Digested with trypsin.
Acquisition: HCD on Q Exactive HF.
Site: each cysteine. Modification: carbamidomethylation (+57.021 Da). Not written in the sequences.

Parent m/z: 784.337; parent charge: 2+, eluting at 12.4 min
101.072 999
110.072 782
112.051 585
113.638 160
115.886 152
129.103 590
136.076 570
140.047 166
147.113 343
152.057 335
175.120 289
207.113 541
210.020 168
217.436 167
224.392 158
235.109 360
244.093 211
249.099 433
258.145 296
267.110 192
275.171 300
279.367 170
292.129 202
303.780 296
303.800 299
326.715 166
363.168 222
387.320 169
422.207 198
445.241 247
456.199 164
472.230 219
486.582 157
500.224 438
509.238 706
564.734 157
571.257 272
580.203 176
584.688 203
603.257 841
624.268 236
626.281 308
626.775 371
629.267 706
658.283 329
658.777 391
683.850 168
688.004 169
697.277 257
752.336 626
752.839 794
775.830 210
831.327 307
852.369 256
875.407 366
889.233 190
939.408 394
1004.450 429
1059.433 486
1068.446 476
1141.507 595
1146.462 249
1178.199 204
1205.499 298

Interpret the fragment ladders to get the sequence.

At charge 2+, a precursor m/z of 784.337 gives a neutral mass of 1566.659 Da.

The y ladder begins at 19.018 (water plus a proton) and is read from the C-terminus:
y1 147.113: +128.095 = K
y2 275.171: +128.058 = Q
y3 422.207: +147.036 = M(+15.99)
y4 509.238: +87.031 = S
y5 624.268: +115.030 = D
y7 852.369: +228.101 = a gap that fits D + L/I, or E + V, or M + P, or N + N (order open)
y8 939.408: +87.039 = S
y9 1068.446: +129.038 = E
y10 1205.499: +137.053 = H
Intact peptide (MH+) less the final y ion: 362.17 = a stretch of undetermined residues

b ladder, read from the N-terminal end, beginning with a proton (1.007):
b2 235.109: +234.102 = a gap that fits A + Y, or F + S, or H + P (order open)
b3 363.168: +128.059 = Q
b4 500.224: +137.056 = H
b5 629.267: +129.043 = E
b7 831.327: +202.060 = a gap that fits A + M, or D + S (order open)
b9 1059.433: +228.106 = a gap that fits D + L/I, or E + V, or M + P (order open)
b10 1146.462: +87.029 = S
The gap from the last b ion to the whole peptide (MH+, less water) is 403.19, which corresponds to a stretch of undetermined residues

Given the precursor mass, the b ion at 831.327 and the y ion at 852.369 break bonds that are 115.02 apart: D
Given the precursor mass, the b ion at 831.327 and the y ion at 624.268 break bonds that are 113.08 apart: L/I

Reading, N- to C-terminus: {234.102}QHESDLDSM(ox)QK (unresolved stretches are given as masses). Read L as L or I.

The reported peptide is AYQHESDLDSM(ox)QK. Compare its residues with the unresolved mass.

AY accounts for the 234.102 gap (calc. 234.100).
Its calculated mass is 1566.662 Da, and the precursor gives 1566.659.

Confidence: 0.99
Annotation:
immonium Q: 101.072
immonium H: 110.072
y1-H2O: 129.103
immonium Y: 136.076
y1: 147.113
a2: 207.113
b2: 235.109
internal HE-H2O: 249.099
y2-NH3: 258.145
internal HE: 267.110
y2: 275.171
internal YQ: 292.129
b3: 363.168
y3: 422.207
y4-CH4SO: 445.241
a4: 472.230
b4: 500.224
y4: 509.238
b10-H2O 2+: 564.734
y10-CH4SO 2+: 571.257
y10 2+: 603.257
y5: 624.268
b5: 629.267
y11-H2O 2+: 658.283
y11-NH3 2+: 658.777
precursor-CH4SO 2+: 752.336
precursor-CH4SO 2+ 13C: 752.839
precursor-NH3 2+: 775.830
b7: 831.327
y7: 852.369
y8-CH4SO: 875.407
y8: 939.408
y9-CH4SO: 1004.450
b9: 1059.433
y9: 1068.446
y10-CH4SO: 1141.507
b10: 1146.462
y10: 1205.499